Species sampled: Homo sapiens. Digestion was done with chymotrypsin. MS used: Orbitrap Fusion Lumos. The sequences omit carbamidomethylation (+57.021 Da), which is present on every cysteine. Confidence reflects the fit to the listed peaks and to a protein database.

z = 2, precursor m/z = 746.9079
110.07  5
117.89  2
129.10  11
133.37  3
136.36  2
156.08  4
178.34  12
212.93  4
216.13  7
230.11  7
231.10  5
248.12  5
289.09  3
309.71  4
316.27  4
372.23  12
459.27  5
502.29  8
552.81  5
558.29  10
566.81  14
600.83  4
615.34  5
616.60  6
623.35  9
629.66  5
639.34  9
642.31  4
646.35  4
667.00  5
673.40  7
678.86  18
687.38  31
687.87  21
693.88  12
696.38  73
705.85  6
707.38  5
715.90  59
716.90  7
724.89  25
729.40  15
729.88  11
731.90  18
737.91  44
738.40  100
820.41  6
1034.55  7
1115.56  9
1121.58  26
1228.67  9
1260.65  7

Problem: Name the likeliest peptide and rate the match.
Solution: SKRSTISSREIQT, probability 99%

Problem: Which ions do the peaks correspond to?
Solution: y2+ 248.12; y5+ 646.35; y7+ 820.41; y9+ 1034.55; y10+ 1121.58; y11++ 639.34; b2+ 216.13; b3+ 372.23; b4+ 459.27; b6+ 673.40; b9++ 502.29; b10++ 566.81; b11++ 623.35; b12++ 687.38; y2-H2O+ 230.11; y2-NH3+ 231.10; y11-NH3+ 1260.65; b10-NH3+ 1115.56; b10-NH3++ 558.29; b11-NH3+ 1228.67; b12-NH3++ 678.86; precursor-H2O++ 737.91; precursor-NH3++ 738.40

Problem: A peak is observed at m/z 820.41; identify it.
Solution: The annotation at m/z 820.41 is y7+, which stands for the last 7 residues (SSREIQT), charge 1+.

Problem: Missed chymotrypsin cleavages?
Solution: Zero.